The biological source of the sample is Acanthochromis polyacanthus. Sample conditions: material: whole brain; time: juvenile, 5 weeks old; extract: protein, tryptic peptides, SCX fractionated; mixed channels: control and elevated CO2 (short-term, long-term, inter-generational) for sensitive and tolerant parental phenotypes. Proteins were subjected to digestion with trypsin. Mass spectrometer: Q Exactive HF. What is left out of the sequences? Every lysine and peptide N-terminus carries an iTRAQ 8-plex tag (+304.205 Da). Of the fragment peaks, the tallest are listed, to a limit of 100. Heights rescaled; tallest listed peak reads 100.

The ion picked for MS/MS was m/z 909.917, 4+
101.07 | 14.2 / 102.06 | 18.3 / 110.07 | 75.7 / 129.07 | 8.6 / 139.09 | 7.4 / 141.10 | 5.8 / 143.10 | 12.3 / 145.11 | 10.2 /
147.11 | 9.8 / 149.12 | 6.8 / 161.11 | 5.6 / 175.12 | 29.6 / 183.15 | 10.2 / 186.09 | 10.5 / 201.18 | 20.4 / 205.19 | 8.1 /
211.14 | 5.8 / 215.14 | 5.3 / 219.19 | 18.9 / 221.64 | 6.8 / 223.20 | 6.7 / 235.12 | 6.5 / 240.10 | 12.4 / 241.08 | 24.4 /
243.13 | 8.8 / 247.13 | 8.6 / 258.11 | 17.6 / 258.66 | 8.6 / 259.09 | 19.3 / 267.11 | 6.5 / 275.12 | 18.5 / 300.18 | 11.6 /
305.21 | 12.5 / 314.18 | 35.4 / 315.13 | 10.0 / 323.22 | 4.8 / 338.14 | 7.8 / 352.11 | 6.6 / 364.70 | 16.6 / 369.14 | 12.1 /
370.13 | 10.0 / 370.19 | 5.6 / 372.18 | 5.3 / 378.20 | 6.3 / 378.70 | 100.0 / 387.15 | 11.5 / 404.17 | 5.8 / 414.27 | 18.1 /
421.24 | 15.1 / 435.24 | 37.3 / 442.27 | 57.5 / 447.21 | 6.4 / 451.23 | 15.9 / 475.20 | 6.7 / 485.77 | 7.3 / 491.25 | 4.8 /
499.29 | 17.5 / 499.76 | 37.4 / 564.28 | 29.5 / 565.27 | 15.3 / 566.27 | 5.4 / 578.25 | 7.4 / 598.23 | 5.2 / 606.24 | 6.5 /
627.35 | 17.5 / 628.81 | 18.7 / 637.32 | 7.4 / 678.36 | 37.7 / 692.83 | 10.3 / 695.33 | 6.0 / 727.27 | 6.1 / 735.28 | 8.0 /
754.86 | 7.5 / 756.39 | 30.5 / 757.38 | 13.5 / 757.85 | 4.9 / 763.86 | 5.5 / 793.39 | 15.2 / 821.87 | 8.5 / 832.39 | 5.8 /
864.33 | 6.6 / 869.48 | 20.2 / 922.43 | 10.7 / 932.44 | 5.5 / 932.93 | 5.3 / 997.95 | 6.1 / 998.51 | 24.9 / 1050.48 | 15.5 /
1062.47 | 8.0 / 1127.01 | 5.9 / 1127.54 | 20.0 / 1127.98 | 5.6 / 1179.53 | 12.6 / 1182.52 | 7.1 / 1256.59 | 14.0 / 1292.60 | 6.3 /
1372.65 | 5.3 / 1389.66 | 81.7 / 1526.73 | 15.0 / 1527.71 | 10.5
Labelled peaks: 175.12: y1 +R; 451.23: y3 +FE; 565.27: y4 +N; 678.36: y5 +L; 793.39: y6 +D; 922.43: y7 +E; 1050.48: y8 +Q; 1179.53: y9 +E; 1292.60: y10 +L; 1389.66: y11 +P; 695.33: y11^2+; 1526.73: y12 +H; 763.86: y12^2+; 832.39: y13^2+ +H; 932.44: y15^2+ +AE; 997.95: y16^2+ +M; 1062.47: y17^2+ +E; 1127.01: y18^2+ +E; 442.27: b1 +H; 221.64: b1^2+; 499.29: b2 +G; 627.35: b3 +Q; 314.18: b3^2+; 756.39: b4 +E; 378.70: b4^2+; 869.48: b5 +L; 435.24: b5^2+; 998.51: b6 +E; 499.76: b6^2+; 564.28: b7^2+ +E; 1256.59: b8 +E; 628.81: b8^2+; 692.83: b9^2+ +Q; 821.87: b11^2+ +EE; 1372.65: y11-NH3; 754.86: y12-H2O^2+; 1182.52: y19-NH3^2+; 370.19: b4-NH3^2+; 491.25: b6-NH3^2+; 414.27: a1; 183.15: int. PL-CO; 186.09: int. GQ; 211.14: int. PL; 215.14: int. EL-CO; 235.12: int. HP; 240.10: int. QE-H2O; 241.08: int. EE-H2O; 243.13: int. EL; 247.13: int. HH-CO; 258.11: int. QE; 259.09: int. EE; 267.11: int. EH; 275.12: int. HH; 315.13: int. GQE; 338.14: int. AEH; 369.14: int. EEQ-H2O; 372.18: int. ELE; 387.15: int. EEQ; 404.17: int. EHH; 475.20: int. AEHH; 101.07: Q immonium; 102.06: E immonium; 110.07: H immonium; 305.21: cleaved tag
Likeliest peptide: HGQELEEEQEEMAEHHPLEQEDLNFER - 99%
Calculated mass: 3635.6377 Da
Matched intensity: 78%
Backbone bonds with an ion: 24 of 26
Stretches of unproven order: A13-E14, F25-E26